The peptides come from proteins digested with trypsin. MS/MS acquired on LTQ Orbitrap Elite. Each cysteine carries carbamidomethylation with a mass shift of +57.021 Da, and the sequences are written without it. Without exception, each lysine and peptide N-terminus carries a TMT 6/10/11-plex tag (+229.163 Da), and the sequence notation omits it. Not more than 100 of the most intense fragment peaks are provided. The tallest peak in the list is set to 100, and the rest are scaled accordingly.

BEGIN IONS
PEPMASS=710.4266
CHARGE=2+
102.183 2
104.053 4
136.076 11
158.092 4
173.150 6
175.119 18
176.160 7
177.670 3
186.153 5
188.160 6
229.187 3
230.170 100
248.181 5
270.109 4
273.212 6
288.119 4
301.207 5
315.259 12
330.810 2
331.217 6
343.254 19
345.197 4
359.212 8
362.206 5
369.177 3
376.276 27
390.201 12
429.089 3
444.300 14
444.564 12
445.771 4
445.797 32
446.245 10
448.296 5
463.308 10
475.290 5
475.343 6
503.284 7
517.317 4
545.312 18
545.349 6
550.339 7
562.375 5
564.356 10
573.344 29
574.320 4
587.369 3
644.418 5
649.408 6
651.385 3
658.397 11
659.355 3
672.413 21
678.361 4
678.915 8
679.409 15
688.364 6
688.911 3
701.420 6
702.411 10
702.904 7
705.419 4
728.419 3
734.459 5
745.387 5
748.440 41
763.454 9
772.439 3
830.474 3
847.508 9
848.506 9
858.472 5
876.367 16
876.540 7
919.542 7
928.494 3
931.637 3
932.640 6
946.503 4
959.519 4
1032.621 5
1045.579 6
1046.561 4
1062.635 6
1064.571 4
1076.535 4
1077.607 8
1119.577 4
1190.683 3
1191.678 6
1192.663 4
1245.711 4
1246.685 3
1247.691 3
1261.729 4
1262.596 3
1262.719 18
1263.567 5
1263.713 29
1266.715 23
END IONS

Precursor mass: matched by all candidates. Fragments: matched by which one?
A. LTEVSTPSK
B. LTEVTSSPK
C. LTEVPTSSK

Answer: C
The b and y ion matches total 9 for A, 8 for B and 11 for C.

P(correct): 99%
Identified fragments: y1 +K = 376.276; y2 +S = 463.308; y3 +S = 550.339; y4 +T = 651.385; y5 +P = 748.440; y6 +V = 847.508; y8 +TE = 1077.607; b1 +L = 343.254; b2 +T = 444.300; b3 +E = 573.344; b4 +V = 672.413; y6-NH3 = 830.474; y7-NH3 = 959.519; a1 = 315.259; a3 = 545.349; a4 = 644.418; precursor-H2O^2 = 701.420; cleaved tag = 230.170; y6 iso1 = 848.506